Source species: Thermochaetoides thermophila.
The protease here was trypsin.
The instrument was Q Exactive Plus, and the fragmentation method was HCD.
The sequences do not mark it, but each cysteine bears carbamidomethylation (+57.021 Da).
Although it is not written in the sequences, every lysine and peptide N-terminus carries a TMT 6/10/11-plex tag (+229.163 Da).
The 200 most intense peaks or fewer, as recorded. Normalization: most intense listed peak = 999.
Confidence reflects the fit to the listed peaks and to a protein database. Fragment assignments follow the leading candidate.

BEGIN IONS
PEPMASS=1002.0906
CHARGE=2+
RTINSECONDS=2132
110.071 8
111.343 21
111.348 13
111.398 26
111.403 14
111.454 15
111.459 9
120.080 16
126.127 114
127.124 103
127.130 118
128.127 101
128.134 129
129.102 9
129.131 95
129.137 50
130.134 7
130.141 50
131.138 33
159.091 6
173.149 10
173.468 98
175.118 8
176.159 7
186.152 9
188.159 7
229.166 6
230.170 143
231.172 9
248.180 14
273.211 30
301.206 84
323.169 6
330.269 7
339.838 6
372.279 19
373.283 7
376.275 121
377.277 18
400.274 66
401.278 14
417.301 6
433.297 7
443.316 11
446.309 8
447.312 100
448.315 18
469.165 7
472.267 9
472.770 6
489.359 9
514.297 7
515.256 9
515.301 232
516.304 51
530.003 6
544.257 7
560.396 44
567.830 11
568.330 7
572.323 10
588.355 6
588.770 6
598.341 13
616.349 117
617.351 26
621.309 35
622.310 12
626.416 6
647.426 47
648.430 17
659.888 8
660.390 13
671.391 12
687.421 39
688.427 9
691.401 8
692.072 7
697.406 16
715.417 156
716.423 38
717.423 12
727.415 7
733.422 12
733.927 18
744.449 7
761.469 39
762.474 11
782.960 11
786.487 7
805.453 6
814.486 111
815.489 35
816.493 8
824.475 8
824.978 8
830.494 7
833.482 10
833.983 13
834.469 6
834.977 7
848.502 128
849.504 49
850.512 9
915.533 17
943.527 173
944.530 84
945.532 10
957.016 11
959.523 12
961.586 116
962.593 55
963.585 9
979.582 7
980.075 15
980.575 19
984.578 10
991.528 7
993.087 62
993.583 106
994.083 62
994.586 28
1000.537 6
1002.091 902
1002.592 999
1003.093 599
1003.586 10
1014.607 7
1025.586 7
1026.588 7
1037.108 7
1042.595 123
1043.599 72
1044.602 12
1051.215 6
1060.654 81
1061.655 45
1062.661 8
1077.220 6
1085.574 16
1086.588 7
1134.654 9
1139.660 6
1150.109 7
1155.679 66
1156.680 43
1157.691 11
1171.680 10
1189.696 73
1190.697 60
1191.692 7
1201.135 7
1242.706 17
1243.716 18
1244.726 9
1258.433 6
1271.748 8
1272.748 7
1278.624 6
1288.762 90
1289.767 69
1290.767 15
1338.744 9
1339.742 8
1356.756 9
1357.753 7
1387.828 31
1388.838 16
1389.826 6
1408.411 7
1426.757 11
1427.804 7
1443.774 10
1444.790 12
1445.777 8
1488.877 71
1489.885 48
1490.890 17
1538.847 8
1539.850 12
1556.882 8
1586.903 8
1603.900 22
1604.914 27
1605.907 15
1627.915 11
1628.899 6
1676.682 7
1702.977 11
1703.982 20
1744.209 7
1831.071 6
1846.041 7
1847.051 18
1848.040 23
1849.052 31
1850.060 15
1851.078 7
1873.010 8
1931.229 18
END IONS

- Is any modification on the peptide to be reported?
  No, there is none to report.

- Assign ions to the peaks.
  376.275 is y1 +K | 447.312 is y2 +A | 560.396 is y3 +L | 647.426 is y4 +S | 761.469 is y5 +N | 848.502 is y6 +S | 961.586 is y7 +L | 1060.654 is y8 +V | 1189.696 is y9 +E | 1288.762 is y10 +V | 1387.828 is y11 +V | 1488.877 is y12 +T | 1603.900 is y13 +D | 1702.977 is y14 +V | 301.206 is b1 +A | 400.274 is b2 +V | 515.301 is b3 +D | 616.349 is b4 +T | 715.417 is b5 +V | 814.486 is b6 +V | 943.527 is b7 +E | 1042.595 is b8 +V | 1155.679 is b9 +L | 1242.706 is b10 +S | 1356.756 is b11 +N | 1443.774 is b12 +S | 1556.882 is b13 +L | 1627.915 is b14 +A | 744.449 is y5-NH3 | 830.494 is y6-H2O | 1171.680 is y9-H2O | 1271.748 is y10-NH3 | 598.341 is b4-H2O | 697.406 is b5-H2O | 1338.744 is b11-H2O | 1426.757 is b12-NH3 | 1538.847 is b13-H2O | 1539.850 is b13-NH3 | 273.211 is a1 | 372.279 is a2 | 588.355 is a4 | 687.421 is a5 | 786.487 is a6 | 915.533 is a7 | 1014.607 is a8 | 993.087 is parent-H2O++ | 993.583 is parent-NH3++ | 1002.091 is parent++ | 230.170 is intact tag | 126.127 is reporter ion | 127.124 is reporter ion | 127.130 is reporter ion | 128.127 is reporter ion | 128.134 is reporter ion | 129.131 is reporter ion | 129.137 is reporter ion | 130.134 is reporter ion | 130.141 is reporter ion | 131.138 is reporter ion | 231.172 is intact tag M+1 | 373.283 is a2 M+1 | 377.277 is y1 M+1 | 401.278 is b2 M+1 | 448.315 is y2 M+1 | 516.304 is b3 M+1 | 617.351 is b4 M+1 | 648.430 is y4 M+1 | 688.427 is a5 M+1 | 716.423 is b5 M+1 | 717.423 is b5 M+2 | 762.474 is y5 M+1 | 815.489 is b6 M+1 | 816.493 is b6 M+2 | 849.504 is y6 M+1 | 850.512 is y6 M+2 | 944.530 is b7 M+1 | 945.532 is b7 M+2 | 962.593 is y7 M+1 | 994.083 is parent-NH3++ M+1 | 994.586 is parent-NH3++ M+2 | 1002.592 is parent++ M+1 | 1003.093 is parent++ M+2 | 1003.586 is parent++ M+3 | 1043.599 is b8 M+1 | 1044.602 is b8 M+2 | 1061.655 is y8 M+1 | 1062.661 is y8 M+2 | 1156.680 is b9 M+1 | 1157.691 is b9 M+2 | 1190.697 is y9 M+1 | 1191.692 is y9 M+2 | 1243.716 is b10 M+1 | 1244.726 is b10 M+2 | 1272.748 is y10-NH3 M+1 | 1289.767 is y10 M+1 | 1290.767 is y10 M+2 | 1339.742 is b11-H2O M+1 | 1357.753 is b11 M+1 | 1388.838 is y11 M+1 | 1444.790 is b12 M+1 | 1489.885 is y12 M+1 | 1490.890 is y12 M+2 | 1604.914 is y13 M+1 | 1605.907 is y13 M+2 | 1703.982 is y14 M+1

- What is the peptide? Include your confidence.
  AVDTVVEVLSNSLAK - 99%